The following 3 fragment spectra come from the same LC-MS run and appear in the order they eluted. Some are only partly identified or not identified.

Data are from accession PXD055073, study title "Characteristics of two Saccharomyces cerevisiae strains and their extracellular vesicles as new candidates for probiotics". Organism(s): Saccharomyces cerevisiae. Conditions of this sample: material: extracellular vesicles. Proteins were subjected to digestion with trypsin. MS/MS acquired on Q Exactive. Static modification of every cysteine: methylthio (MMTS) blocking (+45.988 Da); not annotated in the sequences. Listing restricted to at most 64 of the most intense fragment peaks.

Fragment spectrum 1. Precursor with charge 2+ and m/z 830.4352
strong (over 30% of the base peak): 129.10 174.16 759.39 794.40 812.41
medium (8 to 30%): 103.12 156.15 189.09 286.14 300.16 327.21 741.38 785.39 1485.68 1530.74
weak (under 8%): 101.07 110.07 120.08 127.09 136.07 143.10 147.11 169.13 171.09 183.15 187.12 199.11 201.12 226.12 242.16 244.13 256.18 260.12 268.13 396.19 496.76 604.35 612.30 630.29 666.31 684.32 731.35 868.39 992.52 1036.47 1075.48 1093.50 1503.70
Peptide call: unidentified

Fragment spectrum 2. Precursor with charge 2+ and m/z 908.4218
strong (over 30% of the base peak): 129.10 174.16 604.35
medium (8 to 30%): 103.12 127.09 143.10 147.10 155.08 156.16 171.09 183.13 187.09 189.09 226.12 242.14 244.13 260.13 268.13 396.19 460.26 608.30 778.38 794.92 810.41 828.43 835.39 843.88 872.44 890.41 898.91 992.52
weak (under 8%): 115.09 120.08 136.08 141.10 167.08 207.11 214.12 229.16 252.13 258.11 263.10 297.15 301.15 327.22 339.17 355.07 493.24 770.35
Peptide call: unassigned

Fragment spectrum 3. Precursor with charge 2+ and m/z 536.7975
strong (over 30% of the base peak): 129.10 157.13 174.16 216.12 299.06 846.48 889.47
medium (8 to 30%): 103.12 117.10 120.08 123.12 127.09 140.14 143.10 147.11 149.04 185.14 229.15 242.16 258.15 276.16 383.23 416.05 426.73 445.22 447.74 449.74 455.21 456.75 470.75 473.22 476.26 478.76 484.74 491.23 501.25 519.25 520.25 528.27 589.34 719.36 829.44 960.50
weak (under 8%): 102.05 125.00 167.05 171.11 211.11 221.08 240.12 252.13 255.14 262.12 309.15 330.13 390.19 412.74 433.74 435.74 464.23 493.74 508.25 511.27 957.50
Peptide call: no confident match